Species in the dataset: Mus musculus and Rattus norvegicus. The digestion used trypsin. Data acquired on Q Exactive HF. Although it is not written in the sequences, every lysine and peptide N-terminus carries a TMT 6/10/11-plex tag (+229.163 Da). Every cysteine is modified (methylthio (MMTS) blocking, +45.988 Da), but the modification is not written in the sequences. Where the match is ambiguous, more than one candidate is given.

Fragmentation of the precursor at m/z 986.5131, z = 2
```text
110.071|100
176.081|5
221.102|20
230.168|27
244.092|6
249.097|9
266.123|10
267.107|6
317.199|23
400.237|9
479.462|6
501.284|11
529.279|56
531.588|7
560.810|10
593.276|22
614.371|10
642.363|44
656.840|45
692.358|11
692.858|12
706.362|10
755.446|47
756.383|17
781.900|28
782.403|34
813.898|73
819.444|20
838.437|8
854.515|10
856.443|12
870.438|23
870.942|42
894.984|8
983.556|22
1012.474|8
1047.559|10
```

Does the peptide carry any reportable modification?
Yes, it is modified: oxidation on M2.

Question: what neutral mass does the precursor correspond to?
By the relation M = (m/z − 1.00728) × 2, M is 1971.012 Da.

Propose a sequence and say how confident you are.
SM(ox)ELLVEHQAQDILT, 0.99

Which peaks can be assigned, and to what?
110.071 = H immonium | 230.168 = tag ion | 244.092 = int(QD) | 249.097 = int(EH-H2O) | 266.123 = int(HQ) | 267.107 = int(EH) | 317.199 = b1 | 400.237 = b2-CH4SO | 529.279 = b3-CH4SO | 593.276 = b3 | 642.363 = b4-CH4SO | 656.840 = b9²⁺ | 692.358 = b10²⁺ | 692.858 = b10²⁺ M+1 | 706.362 = b4 | 755.446 = b5-CH4SO | 756.383 = b11²⁺ | 813.898 = b12²⁺ | 819.444 = b5 | 854.515 = b6-CH4SO | 870.438 = b13²⁺ | 870.942 = b13²⁺ M+1 | 983.556 = b7-CH4SO | 1047.559 = b7

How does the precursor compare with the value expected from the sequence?
The m/z calculates to 986.5166, so the error is -3.5 ppm.

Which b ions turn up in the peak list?
b1, b3, b4, b5, b7, b9, b10, b11, b12 and b13.